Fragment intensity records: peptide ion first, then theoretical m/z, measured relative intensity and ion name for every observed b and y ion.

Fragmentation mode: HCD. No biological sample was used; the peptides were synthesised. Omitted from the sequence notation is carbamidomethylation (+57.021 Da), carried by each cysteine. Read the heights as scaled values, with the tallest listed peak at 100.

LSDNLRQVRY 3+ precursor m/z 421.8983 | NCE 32
575.802:100 [y(9)^2] 565.309:5 [y(4)] 532.286:18 [y(8)^2] 474.772:26 [y(7)^2]
437.251:2 [y(3)] 417.751:1 [y(6)^2] 338.182:2 [y(2)] 201.123:2 [b(2)]
182.081:4 [y(1)]

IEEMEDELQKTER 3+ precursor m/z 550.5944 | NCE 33
1278.599:10 [y(10)] 1147.559:33 [y(9)] 1018.516:37 [y(8)] 903.489:25 [y(7)]
774.447:38 [y(6)] 768.846:75 [y(12)^2] 747.287:2 [b(6)] 704.325:100 [y(11)^2]
661.363:45 [y(5)] 639.803:73 [y(10)^2] 574.283:40 [y(9)^2] 533.304:47 [y(4)]
509.762:32 [y(8)^2] 452.248:17 [y(7)^2] 405.209:39 [y(3)] 387.727:13 [y(6)^2]
372.177:12 [b(3)] 331.185:2 [y(5)^2] 304.162:12 [y(2)] 267.156:2 [y(4)^2]
243.134:73 [b(2)] 175.119:29 [y(1)]

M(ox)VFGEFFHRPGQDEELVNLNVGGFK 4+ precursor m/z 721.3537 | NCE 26
1167.540:4 [b(9)] 1131.536:2 [b(19)^2] 1074.994:22 [b(18)^2] 1060.615:3 [y(10)]
1017.973:24 [b(17)^2] 1011.439:2 [b(8)] 968.438:97 [b(16)^2] 947.531:23 [y(9)]
911.896:100 [b(15)^2] 879.435:11 [y(23)^3] 848.462:88 [y(8)] 847.375:7 [b(14)^2]
830.412:2 [y(22)^3] 825.730:3 [b(21)^3] 782.854:5 [b(13)^2] 754.693:3 [b(19)^3]
734.420:32 [y(7)] 725.340:2 [b(12)^2] 716.998:5 [b(18)^3] 645.961:9 [b(16)^3]
621.336:54 [y(6)] 608.267:24 [b(15)^3] 584.274:2 [b(9)^2] 565.252:3 [b(14)^3]
522.238:2 [b(13)^3] 507.293:17 [y(5)] 474.269:5 [y(9)^2] 424.735:4 [y(8)^2]
408.224:24 [y(4)] 394.180:5 [b(3)] 367.713:3 [y(7)^2] 351.203:4 [y(3)]
294.181:2 [y(2)] 247.111:11 [b(2)] 147.113:6 [y(1)]

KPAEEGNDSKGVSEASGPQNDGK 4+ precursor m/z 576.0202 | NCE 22
928.401:3 [b(9)] 873.406:5 [y(9)] 841.369:5 [b(8)] 822.379:37 [b(17)^2]
802.369:31 [y(8)] 793.868:35 [b(16)^2] 788.366:2 [y(16)^2] 750.352:82 [b(15)^2]
715.337:100 [y(7)] 714.834:77 [b(14)^2] 699.982:3 [b(21)^3] 658.315:68 [y(6)]
650.312:9 [b(13)^2] 606.796:12 [b(12)^2] 561.263:6 [y(5)] 548.588:6 [b(17)^3]
529.581:17 [b(16)^3] 500.571:14 [b(15)^3] 476.892:8 [b(14)^3] 437.207:9 [y(9)^2]
433.204:9 [y(4)] 421.188:3 [b(8)^2] 401.688:52 [y(8)^2] 358.172:65 [y(7)^2]
329.661:65 [y(6)^2] 319.161:3 [y(3)] 204.134:8 [y(2)]